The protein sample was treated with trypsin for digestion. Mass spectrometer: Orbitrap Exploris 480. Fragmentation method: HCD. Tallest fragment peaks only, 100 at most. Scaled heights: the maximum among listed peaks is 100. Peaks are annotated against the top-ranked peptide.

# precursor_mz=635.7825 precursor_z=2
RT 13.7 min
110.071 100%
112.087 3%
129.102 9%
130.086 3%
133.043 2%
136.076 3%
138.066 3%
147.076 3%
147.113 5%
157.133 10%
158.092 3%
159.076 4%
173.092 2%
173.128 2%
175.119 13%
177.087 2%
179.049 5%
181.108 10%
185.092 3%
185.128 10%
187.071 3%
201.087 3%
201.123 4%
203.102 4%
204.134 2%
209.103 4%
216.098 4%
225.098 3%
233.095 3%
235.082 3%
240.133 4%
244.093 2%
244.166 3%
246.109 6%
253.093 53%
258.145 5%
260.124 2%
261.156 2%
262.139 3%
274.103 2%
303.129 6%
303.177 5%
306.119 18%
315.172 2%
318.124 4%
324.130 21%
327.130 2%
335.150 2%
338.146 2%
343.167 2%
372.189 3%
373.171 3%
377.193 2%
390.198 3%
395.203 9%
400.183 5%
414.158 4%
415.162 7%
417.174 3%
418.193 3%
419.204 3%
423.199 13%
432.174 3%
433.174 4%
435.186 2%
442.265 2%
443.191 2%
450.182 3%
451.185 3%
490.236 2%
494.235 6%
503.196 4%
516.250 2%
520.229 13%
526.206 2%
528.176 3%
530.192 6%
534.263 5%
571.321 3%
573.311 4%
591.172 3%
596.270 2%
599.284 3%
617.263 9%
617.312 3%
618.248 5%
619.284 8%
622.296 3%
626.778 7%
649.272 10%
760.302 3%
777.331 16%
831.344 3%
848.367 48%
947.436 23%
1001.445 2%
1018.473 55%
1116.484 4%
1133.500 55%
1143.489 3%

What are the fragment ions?
110.071 Imm-H
112.087 Imm-R-NH3
133.043 Imm-C(cam)
158.092 y1-NH3
159.076 int DA-CO
175.119 y1
187.071 int DA
225.098 a2
235.082 b2-H2O
253.093 b2
306.119 b3-H2O
318.124 y2-NH3
324.130 b3
335.150 y2
395.203 a4
423.199 b4
443.191 int QEGQ
494.235 b5
520.229 y4
622.296 b6
626.778 precursor-H2O²⁺
649.272 y5
760.302 y6-NH3
777.331 y6
831.344 y7-NH3
848.367 y7
947.436 y8
1001.445 y9-NH3
1018.473 y9
1133.500 y10

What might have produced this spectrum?
HDAVAQEGQC(+57.02)R - 99%

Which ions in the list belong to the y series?
y1, y2, y4, y5, y6, y7, y8, y9 and y10.

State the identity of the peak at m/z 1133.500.
The ion y10 accounts for m/z 1133.500: the last 10 residues (DAVAQEGQCR), charge 1+.

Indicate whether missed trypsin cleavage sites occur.
No site was missed.